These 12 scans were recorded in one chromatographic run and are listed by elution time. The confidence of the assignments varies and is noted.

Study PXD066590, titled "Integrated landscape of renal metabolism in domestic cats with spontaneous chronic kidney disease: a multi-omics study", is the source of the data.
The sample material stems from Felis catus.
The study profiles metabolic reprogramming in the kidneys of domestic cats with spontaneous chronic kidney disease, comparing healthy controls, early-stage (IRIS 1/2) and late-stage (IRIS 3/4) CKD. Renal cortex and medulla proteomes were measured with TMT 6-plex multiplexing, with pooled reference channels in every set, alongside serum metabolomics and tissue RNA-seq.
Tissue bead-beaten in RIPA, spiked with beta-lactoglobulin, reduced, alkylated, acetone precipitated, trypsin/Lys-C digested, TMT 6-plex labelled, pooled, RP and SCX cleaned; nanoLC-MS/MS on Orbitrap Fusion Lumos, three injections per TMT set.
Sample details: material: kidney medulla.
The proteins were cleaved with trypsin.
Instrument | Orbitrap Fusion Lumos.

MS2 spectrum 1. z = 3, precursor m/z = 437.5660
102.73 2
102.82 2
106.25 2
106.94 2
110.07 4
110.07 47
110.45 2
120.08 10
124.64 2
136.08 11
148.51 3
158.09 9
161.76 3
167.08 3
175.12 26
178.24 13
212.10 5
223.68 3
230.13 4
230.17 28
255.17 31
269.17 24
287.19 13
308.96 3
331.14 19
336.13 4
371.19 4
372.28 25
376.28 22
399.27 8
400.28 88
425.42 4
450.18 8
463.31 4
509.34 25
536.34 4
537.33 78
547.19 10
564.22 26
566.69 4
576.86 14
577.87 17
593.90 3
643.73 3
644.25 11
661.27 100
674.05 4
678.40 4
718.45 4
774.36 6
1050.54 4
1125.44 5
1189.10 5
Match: [+229.1629]-GIHIPNC[+57.0215]DR [confident]
Mods: a TMT 6/10/11-plex tag on the N-terminus and carbamidomethylation on C7 | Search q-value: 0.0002 | Order not shown by the fragments: C7-D8
Fragment matches: 661.27 [y5] | 400.28 [b2] | 537.33 [b3] | 110.07 [immonium H] | 230.17 [intact tag] | 564.22 [y4] | 175.12 [y1] | 509.34 [a3] | 372.28 [a2] | 269.17 [b3²⁺] | 331.14 [y5²⁺] | 287.19 [b1] | 644.25 [y5-NH3] | 547.19 [y4-NH3] | 158.09 [y1-NH3] | 450.18 [y3] | 774.36 [y6] | 212.10 [int. PN]

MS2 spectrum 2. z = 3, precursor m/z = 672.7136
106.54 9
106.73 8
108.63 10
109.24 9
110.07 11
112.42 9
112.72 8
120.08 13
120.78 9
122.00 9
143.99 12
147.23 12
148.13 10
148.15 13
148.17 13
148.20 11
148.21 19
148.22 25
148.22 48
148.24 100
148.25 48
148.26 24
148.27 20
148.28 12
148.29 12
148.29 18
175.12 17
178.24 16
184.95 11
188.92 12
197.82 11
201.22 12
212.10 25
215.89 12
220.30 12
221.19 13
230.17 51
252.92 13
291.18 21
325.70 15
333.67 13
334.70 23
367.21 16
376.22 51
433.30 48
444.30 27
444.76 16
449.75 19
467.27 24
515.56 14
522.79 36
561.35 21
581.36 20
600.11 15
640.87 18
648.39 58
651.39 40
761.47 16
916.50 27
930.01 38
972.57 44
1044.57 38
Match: [+229.1629]-TLHSTFQPNISQGK[+229.1629] [confident]
Mods: a TMT 6/10/11-plex tag on the N-terminus and a TMT 6/10/11-plex tag on K14 | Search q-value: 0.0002 | Order not shown by the fragments: T1-L2, T5-F6, P8-N9, G13-K14
Fragment matches: 648.39 [y4] | 376.22 [b5-H2O²⁺] | 230.17 [intact tag] | 433.30 [y2] | 972.57 [y7] | 1044.57 [b7] | 522.79 [b7²⁺] | 916.50 [b6] | 444.30 [b2] | 334.70 [b4²⁺] | 561.35 [y3] | 291.18 [b3²⁺] | 581.36 [b3] | 449.75 [b6-H2O²⁺] | 761.47 [y5] | 325.70 [b4-H2O²⁺] | 120.08 [immonium F] | 110.07 [immonium H]

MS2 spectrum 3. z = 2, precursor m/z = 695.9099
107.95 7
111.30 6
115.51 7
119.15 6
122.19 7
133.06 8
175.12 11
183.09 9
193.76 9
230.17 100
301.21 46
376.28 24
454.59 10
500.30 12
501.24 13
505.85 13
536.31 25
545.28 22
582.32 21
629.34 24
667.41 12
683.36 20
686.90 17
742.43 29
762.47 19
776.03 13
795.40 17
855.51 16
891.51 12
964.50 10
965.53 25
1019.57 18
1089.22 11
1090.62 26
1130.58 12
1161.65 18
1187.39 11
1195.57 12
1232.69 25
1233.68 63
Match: [+229.1629]-AAQELLC[+57.0215]K[+229.1629] [confident]
Mods: a TMT 6/10/11-plex tag on the N-terminus, carbamidomethylation on C7 and a TMT 6/10/11-plex tag on K8 | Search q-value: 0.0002 | Order not shown by the fragments: none
Fragment matches: 230.17 [intact tag] | 301.21 [b1] | 742.43 [b5] | 1090.62 [y7] | 536.31 [y2] | 629.34 [b4] | 376.28 [y1] | 762.47 [y4] | 1019.57 [y6] | 686.90 [precursor-H2O²⁺] | 855.51 [b6] | 500.30 [b3] | 891.51 [y5]

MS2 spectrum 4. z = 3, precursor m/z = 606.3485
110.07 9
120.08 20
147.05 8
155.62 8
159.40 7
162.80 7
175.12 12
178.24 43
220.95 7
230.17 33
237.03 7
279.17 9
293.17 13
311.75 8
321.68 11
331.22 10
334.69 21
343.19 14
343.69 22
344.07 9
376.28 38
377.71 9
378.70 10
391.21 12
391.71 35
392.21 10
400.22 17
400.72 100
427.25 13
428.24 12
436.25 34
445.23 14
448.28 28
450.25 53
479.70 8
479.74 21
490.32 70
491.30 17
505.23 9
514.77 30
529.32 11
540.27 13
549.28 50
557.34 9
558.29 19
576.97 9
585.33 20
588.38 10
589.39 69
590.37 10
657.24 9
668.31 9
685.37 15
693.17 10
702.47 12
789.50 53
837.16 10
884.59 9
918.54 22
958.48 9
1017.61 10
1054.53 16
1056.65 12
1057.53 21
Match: [+229.1629]-FAHTNVESLVNK[+229.1629] [confident]
Mods: a TMT 6/10/11-plex tag on the N-terminus and a TMT 6/10/11-plex tag on K12 | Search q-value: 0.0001 | Order not shown by the fragments: F1-A2
Fragment matches: 400.72 [b5²⁺] | 490.32 [y2] | 589.39 [y3] | 789.50 [y5] | 450.25 [b6²⁺] | 549.28 [b8-H2O²⁺] | 376.28 [y1] | 391.71 [b5-H2O²⁺] | 230.17 [intact tag] | 514.77 [b7²⁺] | 448.28 [b2] | 918.54 [y6] | 343.69 [b4²⁺] | 334.69 [b4-H2O²⁺] | 585.33 [b3] | 120.08 [immonium F] | 558.29 [b8²⁺] | 293.17 [b3²⁺] | 702.47 [y4] | 1017.61 [y7] | 392.21 [b5-NH3²⁺] | 110.07 [immonium H] | 557.34 [a3]

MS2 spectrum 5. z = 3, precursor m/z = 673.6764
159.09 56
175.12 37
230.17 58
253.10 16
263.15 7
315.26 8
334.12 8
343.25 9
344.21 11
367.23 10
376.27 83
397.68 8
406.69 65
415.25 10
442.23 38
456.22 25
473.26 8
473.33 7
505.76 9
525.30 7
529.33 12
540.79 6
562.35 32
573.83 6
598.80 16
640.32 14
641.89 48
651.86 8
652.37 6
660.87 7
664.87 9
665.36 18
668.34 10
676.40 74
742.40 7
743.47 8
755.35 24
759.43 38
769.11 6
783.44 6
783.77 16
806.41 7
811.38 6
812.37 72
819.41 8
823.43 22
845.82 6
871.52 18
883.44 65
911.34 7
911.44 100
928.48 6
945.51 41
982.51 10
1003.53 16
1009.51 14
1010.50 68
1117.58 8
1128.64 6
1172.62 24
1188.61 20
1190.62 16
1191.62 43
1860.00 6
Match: [+229.1629]-HGTDDGVVWM[+15.9949]NWK[+229.1629] [confident]
Mods: a TMT 6/10/11-plex tag on the N-terminus, oxidation on M10 and a TMT 6/10/11-plex tag on K13 | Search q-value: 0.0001 | Order not shown by the fragments: G2-T3
Fragment matches: 911.44 [b7] | 376.27 [y1] | 676.40 [y3] | 812.37 [b6] | 1010.50 [b8] | 406.69 [b6²⁺] | 883.44 [a7] | 230.17 [intact tag] | 159.09 [immonium W] | 945.51 [y5-CH4SO] | 759.43 [y4-CH4SO] | 562.35 [y2] | 456.22 [b7²⁺] | 755.35 [b5] | 823.43 [y4] | 1190.62 [y7-NH3] | 598.80 [b9²⁺] | 640.32 [b4] | 1009.51 [y5] | 367.23 [b1] | 982.51 [a8] | 505.76 [b8²⁺] | 397.68 [b6-H2O²⁺] | 334.12 [int. WM[+15.9949]] | 806.41 [y4-NH3] | 263.15 [b3²⁺] | 525.30 [b3]

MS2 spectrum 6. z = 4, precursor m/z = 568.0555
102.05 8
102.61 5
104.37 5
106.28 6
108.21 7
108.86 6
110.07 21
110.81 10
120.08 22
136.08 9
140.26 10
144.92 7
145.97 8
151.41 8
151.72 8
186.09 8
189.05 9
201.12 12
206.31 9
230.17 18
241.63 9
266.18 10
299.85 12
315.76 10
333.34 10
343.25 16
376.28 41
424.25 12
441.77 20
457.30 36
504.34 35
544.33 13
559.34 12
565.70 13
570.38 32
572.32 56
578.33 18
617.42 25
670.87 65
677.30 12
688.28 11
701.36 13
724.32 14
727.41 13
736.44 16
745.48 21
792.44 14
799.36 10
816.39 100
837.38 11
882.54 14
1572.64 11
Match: [+229.1629]-LNDEDLGQC[+57.0215]LHQIQK[+229.1629] [confident]
Mods: a TMT 6/10/11-plex tag on the N-terminus, carbamidomethylation on C9 and a TMT 6/10/11-plex tag on K15 | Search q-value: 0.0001 | Order not shown by the fragments: G7-Q8, C9-L10
Fragment matches: 816.39 [b5] | 670.87 [y9²⁺] | 572.32 [b3] | 376.28 [y1] | 457.30 [b2] | 504.34 [y2] | 617.42 [y3] | 110.07 [immonium H] | 745.48 [y4] | 441.77 [y5²⁺] | 230.17 [intact tag] | 578.33 [y7²⁺] | 343.25 [b1] | 882.54 [y5] | 701.36 [b4] | 727.41 [y10²⁺] | 544.33 [a3] | 799.36 [b5-NH3] | 186.09 [int. GQ] | 102.05 [immonium E]

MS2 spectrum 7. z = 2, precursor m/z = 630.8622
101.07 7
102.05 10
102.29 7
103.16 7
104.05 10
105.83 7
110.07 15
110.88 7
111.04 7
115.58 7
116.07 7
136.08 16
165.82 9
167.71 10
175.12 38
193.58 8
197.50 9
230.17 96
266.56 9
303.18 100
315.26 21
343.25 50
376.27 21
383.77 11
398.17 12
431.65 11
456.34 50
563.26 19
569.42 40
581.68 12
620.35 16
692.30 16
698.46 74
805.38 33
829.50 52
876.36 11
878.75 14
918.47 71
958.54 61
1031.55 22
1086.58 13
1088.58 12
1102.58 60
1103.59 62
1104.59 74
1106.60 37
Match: [+229.1629]-LLIEMEQR [confident]
Mods: a TMT 6/10/11-plex tag on the N-terminus | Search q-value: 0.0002 | Order not shown by the fragments: none
Fragment matches: 303.18 [y2] | 230.17 [intact tag] | 698.46 [b4] | 918.47 [y7] | 958.54 [b6] | 829.50 [b5] | 343.25 [b1] | 456.34 [b2] | 569.42 [b3] | 175.12 [y1] | 805.38 [y6] | 315.26 [a1] | 563.26 [y4] | 692.30 [y5] | 102.05 [immonium E] | 104.05 [immonium M] | 101.07 [immonium Q]

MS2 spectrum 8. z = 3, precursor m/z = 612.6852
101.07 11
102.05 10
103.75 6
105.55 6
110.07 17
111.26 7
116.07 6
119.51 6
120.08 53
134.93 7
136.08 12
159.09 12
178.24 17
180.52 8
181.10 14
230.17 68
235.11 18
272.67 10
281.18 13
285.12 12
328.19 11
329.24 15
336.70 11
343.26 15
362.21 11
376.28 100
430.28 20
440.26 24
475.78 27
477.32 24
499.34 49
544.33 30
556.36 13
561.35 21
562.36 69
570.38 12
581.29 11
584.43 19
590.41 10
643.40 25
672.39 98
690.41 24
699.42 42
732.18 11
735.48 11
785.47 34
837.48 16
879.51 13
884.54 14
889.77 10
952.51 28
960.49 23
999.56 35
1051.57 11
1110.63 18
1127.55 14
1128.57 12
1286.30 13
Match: [+229.1629]-VTNQLVDFQWK[+229.1629] [confident]
Mods: a TMT 6/10/11-plex tag on the N-terminus and a TMT 6/10/11-plex tag on K11 | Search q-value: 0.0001 | Order not shown by the fragments: none
Fragment matches: 376.28 [y1] | 672.39 [b4] | 562.36 [y2] | 230.17 [intact tag] | 120.08 [immonium F] | 999.56 [b7] | 785.47 [b5] | 544.33 [b3] | 952.51 [y5] | 690.41 [y3] | 430.28 [b2] | 837.48 [y4] | 329.24 [b1] | 884.54 [b6] | 159.09 [immonium W] | 328.19 [int. LVD] | 101.07 [immonium Q]

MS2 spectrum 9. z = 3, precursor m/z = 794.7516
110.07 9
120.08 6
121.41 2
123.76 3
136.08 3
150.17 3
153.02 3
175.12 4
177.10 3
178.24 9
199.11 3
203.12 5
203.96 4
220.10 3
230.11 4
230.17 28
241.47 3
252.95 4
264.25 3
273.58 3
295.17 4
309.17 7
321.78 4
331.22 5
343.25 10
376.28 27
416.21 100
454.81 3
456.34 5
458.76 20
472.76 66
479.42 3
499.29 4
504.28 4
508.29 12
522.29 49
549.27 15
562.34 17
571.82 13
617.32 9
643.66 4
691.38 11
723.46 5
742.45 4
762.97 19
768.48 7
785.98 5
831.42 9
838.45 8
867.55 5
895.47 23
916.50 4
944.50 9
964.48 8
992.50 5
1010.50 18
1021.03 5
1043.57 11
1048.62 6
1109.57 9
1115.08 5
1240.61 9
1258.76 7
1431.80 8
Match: [+229.1629]-YSHVDLVVMVDGFEGEK[+229.1629] [confident]
Mods: a TMT 6/10/11-plex tag on the N-terminus and a TMT 6/10/11-plex tag on K17 | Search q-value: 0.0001 | Order not shown by the fragments: Y1-H3, V4-D5, G15-E16
Fragment matches: 416.21 [b5²⁺] | 472.76 [b6²⁺] | 522.29 [b7²⁺] | 230.17 [intact tag] | 376.28 [y1] | 895.47 [y6] | 1010.50 [y7] | 562.34 [y3] | 571.82 [b8²⁺] | 691.38 [y4] | 1043.57 [b7] | 617.32 [b3] | 944.50 [b6] | 1240.61 [y9] | 1109.57 [y8] | 110.07 [immonium H] | 831.42 [b5] | 838.45 [y5] | 309.17 [b3²⁺] | 120.08 [immonium F] | 992.50 [y7-H2O] | 136.08 [immonium Y]

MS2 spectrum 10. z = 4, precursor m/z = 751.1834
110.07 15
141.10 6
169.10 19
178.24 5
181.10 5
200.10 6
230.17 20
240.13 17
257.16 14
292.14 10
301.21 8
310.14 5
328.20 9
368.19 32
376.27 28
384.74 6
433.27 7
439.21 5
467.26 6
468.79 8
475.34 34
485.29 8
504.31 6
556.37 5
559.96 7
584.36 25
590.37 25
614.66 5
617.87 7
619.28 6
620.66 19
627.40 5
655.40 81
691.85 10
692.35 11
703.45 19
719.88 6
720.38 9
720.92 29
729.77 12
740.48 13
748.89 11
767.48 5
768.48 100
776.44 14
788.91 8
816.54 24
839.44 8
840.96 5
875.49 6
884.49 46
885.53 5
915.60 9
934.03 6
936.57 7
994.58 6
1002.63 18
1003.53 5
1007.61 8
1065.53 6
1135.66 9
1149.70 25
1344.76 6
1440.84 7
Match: [+229.1629]-APSVALPAAQVPTEPGHFSVLLDVK[+229.1629] [confident]
Mods: a TMT 6/10/11-plex tag on the N-terminus and a TMT 6/10/11-plex tag on K25 | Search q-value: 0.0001 | Order not shown by the fragments: P2-S3, P7-A8, P12-E14, P15-H17
Fragment matches: 768.48 [b6] | 655.40 [b5] | 884.49 [y14²⁺] | 475.34 [y2] | 368.19 [int. PAAQ] | 720.92 [y11²⁺] | 376.27 [y1] | 584.36 [b4] | 590.37 [y3] | 1149.70 [y8] | 816.54 [y5] | 230.17 [intact tag] | 703.45 [y4] | 169.10 [int. PA] | 1002.63 [y7] | 240.13 [int. PAA] | 110.07 [immonium H] | 776.44 [y12-H2O²⁺] | 740.48 [a6] | 292.14 [int. PGH] | 915.60 [y6] | 1135.66 [b10] | 301.21 [b1] | 1007.61 [b9] | 485.29 [b3] | 1440.84 [y11] | 936.57 [b8] | 467.26 [int. PAAQV] | 619.28 [int. PTEPGH] | 875.49 [y14-H2O²⁺] | 934.03 [y15²⁺] | 141.10 [int. PA-CO] | 200.10 [int. AQ] | 556.37 [a4] | 439.21 [int. PGHF] | 627.40 [a5]

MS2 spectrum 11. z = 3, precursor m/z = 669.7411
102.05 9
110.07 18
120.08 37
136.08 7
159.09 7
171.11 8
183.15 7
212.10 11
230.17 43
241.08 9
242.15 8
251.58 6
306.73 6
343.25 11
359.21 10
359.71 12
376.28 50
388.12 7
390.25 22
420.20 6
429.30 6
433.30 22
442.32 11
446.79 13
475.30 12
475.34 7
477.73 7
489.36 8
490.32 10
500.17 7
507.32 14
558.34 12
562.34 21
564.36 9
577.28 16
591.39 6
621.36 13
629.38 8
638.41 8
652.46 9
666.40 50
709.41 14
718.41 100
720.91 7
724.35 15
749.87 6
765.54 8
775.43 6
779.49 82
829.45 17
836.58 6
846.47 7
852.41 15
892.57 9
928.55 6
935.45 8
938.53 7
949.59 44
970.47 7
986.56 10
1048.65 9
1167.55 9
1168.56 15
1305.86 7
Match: [+229.1629]-EPPLLLGVLQPNMK[+229.1629] [confident]
Mods: a TMT 6/10/11-plex tag on the N-terminus and a TMT 6/10/11-plex tag on K14 | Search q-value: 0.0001 | Order not shown by the fragments: P2-L4
Fragment matches: 718.41 [y4] | 779.49 [b5] | 376.28 [y1] | 666.40 [b4] | 949.59 [b7] | 230.17 [intact tag] | 829.45 [y5-NH3] | 507.32 [y2] | 621.36 [y3] | 359.71 [y4²⁺] | 212.10 [int. PN] | 359.21 [b1] | 102.05 [immonium E] | 1048.65 [b8] | 892.57 [b6] | 638.41 [a4] | 242.15 [int. LQ] | 171.11 [int. LG] | 846.47 [y5] | 591.39 [int. PPLLLG]

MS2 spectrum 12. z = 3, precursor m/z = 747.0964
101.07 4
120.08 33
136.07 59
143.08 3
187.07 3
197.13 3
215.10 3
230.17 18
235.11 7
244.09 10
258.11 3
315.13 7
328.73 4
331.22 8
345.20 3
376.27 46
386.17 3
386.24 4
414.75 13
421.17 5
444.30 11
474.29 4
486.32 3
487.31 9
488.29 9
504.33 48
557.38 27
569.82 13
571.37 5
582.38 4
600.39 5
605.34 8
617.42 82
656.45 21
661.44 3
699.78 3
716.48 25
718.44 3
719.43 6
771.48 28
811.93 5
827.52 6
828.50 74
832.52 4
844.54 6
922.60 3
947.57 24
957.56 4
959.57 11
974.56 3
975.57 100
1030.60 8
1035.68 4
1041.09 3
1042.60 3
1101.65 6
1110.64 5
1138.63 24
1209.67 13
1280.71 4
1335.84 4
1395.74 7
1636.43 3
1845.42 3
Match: [+229.1629]-YEQMK[+229.1629]QQEVQLK[+229.1629] [likely] / [+229.1629]-YEQMK[+229.1629]QQEVLQK[+229.1629] [unlikely] / [+229.1629]-YEQMK[+229.1629]QEQVQLK[+229.1629] [unlikely]
Fragment matches under the best match: 617.42 [y3] | 828.50 [y5-NH3] | 136.07 [immonium Y] | 376.27 [y1] | 716.48 [y4] | 1138.63 [b5] | 230.17 [intact tag] | 414.75 [y5-NH3²⁺] | 569.82 [b5²⁺] | 827.52 [y5-H2O] | 1101.65 [y7] | 1110.64 [a5] | 811.93 [b9²⁺] | 600.39 [y3-NH3] | 101.07 [immonium Q] | 386.17 [int. QQE] | 486.32 [int. K[+229.1629]Q] | 258.11 [int. EQ]